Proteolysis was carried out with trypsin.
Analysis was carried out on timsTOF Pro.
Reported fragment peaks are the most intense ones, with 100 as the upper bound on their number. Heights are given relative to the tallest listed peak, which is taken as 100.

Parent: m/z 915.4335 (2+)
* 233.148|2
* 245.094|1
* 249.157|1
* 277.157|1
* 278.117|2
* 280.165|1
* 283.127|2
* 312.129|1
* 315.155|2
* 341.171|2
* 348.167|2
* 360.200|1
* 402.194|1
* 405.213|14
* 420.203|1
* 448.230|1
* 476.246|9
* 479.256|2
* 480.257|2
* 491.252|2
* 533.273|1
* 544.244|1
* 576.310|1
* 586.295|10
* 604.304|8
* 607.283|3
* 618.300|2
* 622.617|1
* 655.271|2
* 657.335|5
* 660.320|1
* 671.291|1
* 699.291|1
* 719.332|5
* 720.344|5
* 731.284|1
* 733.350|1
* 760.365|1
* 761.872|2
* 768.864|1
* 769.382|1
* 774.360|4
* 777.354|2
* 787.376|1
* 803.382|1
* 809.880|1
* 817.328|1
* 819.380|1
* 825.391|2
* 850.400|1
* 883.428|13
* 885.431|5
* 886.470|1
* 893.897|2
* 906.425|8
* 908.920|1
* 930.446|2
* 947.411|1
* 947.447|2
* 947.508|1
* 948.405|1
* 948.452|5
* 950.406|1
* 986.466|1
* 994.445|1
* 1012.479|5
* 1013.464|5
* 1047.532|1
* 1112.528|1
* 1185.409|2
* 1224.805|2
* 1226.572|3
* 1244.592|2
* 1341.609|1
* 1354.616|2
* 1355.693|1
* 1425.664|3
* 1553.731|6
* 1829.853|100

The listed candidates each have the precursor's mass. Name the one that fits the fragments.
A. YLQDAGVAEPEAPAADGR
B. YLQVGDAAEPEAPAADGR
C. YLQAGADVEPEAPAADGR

Choice C (YLQAGADVEPEAPAADGR).

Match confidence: 0.99
Assigned peaks: a2 (249.157), b2 (277.157), b3 (405.213), b4 (476.246), b5 (533.273), a6 (576.310), y6 (586.295), b6 (604.304), y7 (657.335), b7 (719.332), y16-17^2 (768.864), y16^2 (777.354), y17-17^2 (825.391), y9 (883.428), precursor-18^2 (906.425), b9 (947.447), y10-18 (994.445), y10 (1012.479), y12 (1226.572), b12 (1244.592), b13 (1341.609), y14 (1354.616), y15 (1425.664), y16 (1553.731)